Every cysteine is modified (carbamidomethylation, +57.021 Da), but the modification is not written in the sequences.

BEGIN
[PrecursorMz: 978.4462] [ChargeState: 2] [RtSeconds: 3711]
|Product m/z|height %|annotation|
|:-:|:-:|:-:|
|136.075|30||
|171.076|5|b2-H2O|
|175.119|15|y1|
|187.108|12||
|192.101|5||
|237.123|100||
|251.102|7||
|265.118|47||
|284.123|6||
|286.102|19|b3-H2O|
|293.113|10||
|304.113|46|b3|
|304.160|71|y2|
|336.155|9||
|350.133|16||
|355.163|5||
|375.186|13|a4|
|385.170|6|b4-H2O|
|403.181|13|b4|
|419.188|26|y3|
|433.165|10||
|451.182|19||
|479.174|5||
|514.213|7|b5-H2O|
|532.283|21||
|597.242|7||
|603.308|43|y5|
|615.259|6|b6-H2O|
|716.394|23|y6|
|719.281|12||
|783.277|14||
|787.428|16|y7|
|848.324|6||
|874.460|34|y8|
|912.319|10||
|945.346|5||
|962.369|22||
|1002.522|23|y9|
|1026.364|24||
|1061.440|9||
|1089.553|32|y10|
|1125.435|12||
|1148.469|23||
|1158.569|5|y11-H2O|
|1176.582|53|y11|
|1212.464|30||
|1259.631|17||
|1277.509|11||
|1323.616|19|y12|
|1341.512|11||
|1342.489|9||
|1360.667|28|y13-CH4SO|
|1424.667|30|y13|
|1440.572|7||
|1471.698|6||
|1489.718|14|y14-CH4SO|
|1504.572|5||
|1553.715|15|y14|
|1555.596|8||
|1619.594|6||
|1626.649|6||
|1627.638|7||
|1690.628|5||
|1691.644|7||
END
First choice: TSDVETM[+15.9949]SSQSALALDER (0.99)
PTMs: oxidation on M7; Monoisotopic mass: 1954.8790 Da; Precursor error: -0.6 ppm; Explained intensity: 49%; Bond coverage: 14 of 17; Measured neutral mass: 1954.878 Da; Residues whose order the peaks leave open: T1-D3, A14-L15

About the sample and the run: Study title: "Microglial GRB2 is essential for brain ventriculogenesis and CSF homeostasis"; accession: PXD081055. The sample is from Mus musculus. Conditions of this sample: material: whole brain; genotype: microglia-specific Grb2 knockout (Cx3cr1-Cre Grb2 fl/fl); health: hydrocephalus. Protease used: trypsin. Data were collected with HCD fragmentation on Q Exactive Plus.